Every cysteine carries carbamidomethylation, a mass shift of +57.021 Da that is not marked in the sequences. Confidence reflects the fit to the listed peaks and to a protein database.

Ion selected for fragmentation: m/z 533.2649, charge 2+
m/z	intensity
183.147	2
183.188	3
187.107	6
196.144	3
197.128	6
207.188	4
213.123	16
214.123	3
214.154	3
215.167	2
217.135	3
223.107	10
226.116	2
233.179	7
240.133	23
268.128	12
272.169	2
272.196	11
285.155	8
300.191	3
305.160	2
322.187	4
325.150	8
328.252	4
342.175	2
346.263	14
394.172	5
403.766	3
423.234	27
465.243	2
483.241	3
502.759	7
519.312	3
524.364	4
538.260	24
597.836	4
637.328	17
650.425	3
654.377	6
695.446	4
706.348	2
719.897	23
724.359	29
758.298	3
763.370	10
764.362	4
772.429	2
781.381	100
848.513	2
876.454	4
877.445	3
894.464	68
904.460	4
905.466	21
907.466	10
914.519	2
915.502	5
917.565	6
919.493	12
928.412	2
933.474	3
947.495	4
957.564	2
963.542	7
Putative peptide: (carb)-QIGSVDTFR
Chance of being right: 90%
Not ruled out: none in contention
Precursor error: -9.2 ppm | Share of listed intensity explained: 54% | From protein: Sialidase-1 (NEU1, Q99519) | Residues: 70-78 | Organism: Homo sapiens
Explained peaks:
ion	m/z
y_2	322.187
y_3	423.234
y_4	538.260
y_5	637.328
y_6	724.359
y_7	781.381
y_8	894.464
b_2	285.155
b_3	342.175
y_2-NH3	305.160
y_6-H2O	706.348
y_7-H2O	763.370
y_8-H2O	876.454
y_8-NH3	877.445
b_2-NH3	268.128
b_3-NH3	325.150
internal-SV	187.107

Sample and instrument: The sample was prepared from Homo sapiens. Sample conditions: strain: BT-474; material: cultured breast cancer cells; extract: full proteome, hydrophilic strong anion exchange fractionation; fraction: 5. Peptides were produced with trypsin as the protease. Fragmentation technique: HCD.